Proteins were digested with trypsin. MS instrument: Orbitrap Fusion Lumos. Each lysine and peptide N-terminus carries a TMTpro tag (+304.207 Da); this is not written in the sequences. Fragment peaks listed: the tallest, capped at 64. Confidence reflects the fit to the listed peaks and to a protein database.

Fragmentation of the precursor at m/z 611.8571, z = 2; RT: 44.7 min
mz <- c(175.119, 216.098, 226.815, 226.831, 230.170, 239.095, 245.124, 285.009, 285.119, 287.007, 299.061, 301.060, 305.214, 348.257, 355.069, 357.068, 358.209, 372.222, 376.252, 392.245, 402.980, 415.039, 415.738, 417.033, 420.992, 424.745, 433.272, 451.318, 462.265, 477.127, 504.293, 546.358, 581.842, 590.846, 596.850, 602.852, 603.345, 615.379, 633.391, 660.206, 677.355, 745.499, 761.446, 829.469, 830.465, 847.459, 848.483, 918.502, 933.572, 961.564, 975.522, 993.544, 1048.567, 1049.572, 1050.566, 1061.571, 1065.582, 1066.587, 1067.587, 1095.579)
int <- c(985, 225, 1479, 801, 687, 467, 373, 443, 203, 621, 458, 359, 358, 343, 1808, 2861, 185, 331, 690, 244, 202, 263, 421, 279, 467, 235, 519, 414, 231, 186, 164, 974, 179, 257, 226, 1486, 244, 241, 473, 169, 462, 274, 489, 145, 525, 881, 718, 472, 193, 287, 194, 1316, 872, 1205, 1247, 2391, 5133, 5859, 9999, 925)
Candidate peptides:
  AGLSQSLSR	very high, 99%
Chemical formula: C45[13C]7H92N14[15N]2O17; Precursor error: -0.4 ppm
Matched peaks: y1 = 175.119 | y2-NH3 = 245.124 | whole tag = 305.214 | a1 = 348.257 | y3-NH3 = 358.209 | b1 = 376.252 | b2 = 433.272 | y4 = 462.265 | b3 = 546.358 | precursor-H2O++ = 602.852 | precursor-NH3++ = 603.345 | b4-H2O = 615.379 | b4 = 633.391 | y6 = 677.355 | b5 = 761.446 | b6-H2O = 830.465 | y8 = 847.459 | b6 = 848.483 | a7 = 933.572 | b7 = 961.564